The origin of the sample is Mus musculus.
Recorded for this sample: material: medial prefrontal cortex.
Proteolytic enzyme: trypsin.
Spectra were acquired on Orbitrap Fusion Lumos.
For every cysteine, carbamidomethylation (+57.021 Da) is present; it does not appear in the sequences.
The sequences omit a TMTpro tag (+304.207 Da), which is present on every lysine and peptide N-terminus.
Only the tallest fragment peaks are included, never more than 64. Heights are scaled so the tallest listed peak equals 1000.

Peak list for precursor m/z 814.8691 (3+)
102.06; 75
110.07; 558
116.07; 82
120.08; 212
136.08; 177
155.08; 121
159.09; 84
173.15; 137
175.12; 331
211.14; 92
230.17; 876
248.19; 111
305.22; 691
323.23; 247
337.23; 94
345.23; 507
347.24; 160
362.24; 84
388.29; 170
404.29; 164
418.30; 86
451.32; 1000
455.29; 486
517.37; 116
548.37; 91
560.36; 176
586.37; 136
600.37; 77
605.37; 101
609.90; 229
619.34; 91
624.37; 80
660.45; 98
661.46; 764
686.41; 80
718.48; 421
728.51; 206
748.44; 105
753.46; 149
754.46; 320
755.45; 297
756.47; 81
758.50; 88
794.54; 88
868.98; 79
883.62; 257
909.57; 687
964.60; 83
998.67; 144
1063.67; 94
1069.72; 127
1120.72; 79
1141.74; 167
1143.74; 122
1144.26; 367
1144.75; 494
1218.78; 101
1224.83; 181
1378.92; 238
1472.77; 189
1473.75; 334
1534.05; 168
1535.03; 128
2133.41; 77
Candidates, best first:
* GKDPLVLLDKK, 99%
Calculated mass: 2441.5728 Da | Precursor mass error: +5.2 ppm | Share of listed intensity explained: 30% | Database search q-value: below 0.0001 | Stretches of unproven order: P4-L5
Fragment annotation:
102.06; 75 <?>
110.07; 558 <?>
116.07; 82 <?>
120.08; 212 <?>
136.08; 177 <?>
155.08; 121 <?>
159.09; 84 <?>
173.15; 137 <?>
175.12; 331 <?>
211.14; 92 <?>
230.17; 876 <?>
248.19; 111 <?>
305.22; 691 <tag ion>
323.23; 247 <?>
337.23; 94 <?>
345.23; 507 <?>
347.24; 160 <?>
362.24; 84 <b1>
388.29; 170 <?>
404.29; 164 <?>
418.30; 86 <?>
451.32; 1000 <y1>
455.29; 486 <b3++>
517.37; 116 <?>
548.37; 91 <?>
560.36; 176 <b5++>
586.37; 136 <?>
600.37; 77 <?>
605.37; 101 <?>
609.90; 229 <b6++>
619.34; 91 <?>
624.37; 80 <?>
660.45; 98 <?>
661.46; 764 <?>
686.41; 80 <?>
718.48; 421 <?>
728.51; 206 <?>
748.44; 105 <?>
753.46; 149 <?>
754.46; 320 <?>
755.45; 297 <?>
756.47; 81 <?>
758.50; 88 <y8-H2O++>
794.54; 88 <b2>
868.98; 79 <?>
883.62; 257 <y2>
909.57; 687 <b3>
964.60; 83 <?>
998.67; 144 <y3>
1063.67; 94 <?>
1069.72; 127 <?>
1120.72; 79 <?>
1141.74; 167 <?>
1143.74; 122 <?>
1144.26; 367 <?>
1144.75; 494 <?>
1218.78; 101 <b6>
1224.83; 181 <y5>
1378.92; 238 <?>
1472.77; 189 <?>
1473.75; 334 <?>
1534.05; 168 <y8>
1535.03; 128 <?>
2133.41; 77 <?>